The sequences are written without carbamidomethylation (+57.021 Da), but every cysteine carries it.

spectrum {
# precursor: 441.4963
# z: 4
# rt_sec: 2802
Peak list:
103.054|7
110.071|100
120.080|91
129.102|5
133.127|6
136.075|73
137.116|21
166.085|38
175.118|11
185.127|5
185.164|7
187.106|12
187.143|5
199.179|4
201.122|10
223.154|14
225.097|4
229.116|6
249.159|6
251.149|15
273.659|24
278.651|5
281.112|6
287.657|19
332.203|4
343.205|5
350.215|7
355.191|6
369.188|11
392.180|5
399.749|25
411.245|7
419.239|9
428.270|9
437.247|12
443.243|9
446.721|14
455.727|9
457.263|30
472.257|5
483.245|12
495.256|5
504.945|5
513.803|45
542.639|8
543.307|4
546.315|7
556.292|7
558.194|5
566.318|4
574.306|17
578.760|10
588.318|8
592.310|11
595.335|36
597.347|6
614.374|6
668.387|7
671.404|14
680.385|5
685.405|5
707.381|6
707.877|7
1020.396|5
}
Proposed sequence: HLVSHYLDIASVPRR
Match confidence: near certain
Not ruled out: none found
PTMs: none
Molecular formula: C79H127N25O21
Calculated mass: 1761.9638 Da
Mass error: -4.4 ppm
Bond coverage: 12 of 14
Residues the ladder does not order: S11-V12, P13-R14
Matched peaks: H immonium 110.07, Y immonium 136.08, y1+ 175.12, internal IA 185.13, internal VS 187.11, internal LD-CO 201.12, a2+ 223.15, internal SH 225.10, internal LD 229.12, b2+ 251.15, b5-H2O++ 278.65, b5++ 287.66, b3-H2O+ 332.20, y6++ 343.21, b3+ 350.22, b6++ 369.19, internal YLD 392.18, y7++ 399.75, y3-NH3+ 411.25, b4-H2O+ 419.24, y3+ 428.27, b4+ 437.25, y8++ 457.26, b8++ 483.25, y13+++ 504.95, y9++ 513.80, y14+++ 542.64, a5+ 546.32, b5-H2O+ 556.29, b5+ 574.31, y10++ 595.34, y5-NH3+ 597.35, y5+ 614.37, y6-NH3+ 668.39, y6+ 685.41, y12++ 707.38, b13-H2O++ 707.88

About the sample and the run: The sample analysed here came from Homo sapiens. Sample details: extract: whole proteome; method: triplex SILAC (light/medium/heavy), basic reversed-phase fractionation, Q Exactive; silac mix: light lenalidomide 1 uM, medium lenalidomide 10 uM, heavy DMSO; fraction: 21. The peptides result from digestion with trypsin. Spectra were acquired by HCD fragmentation.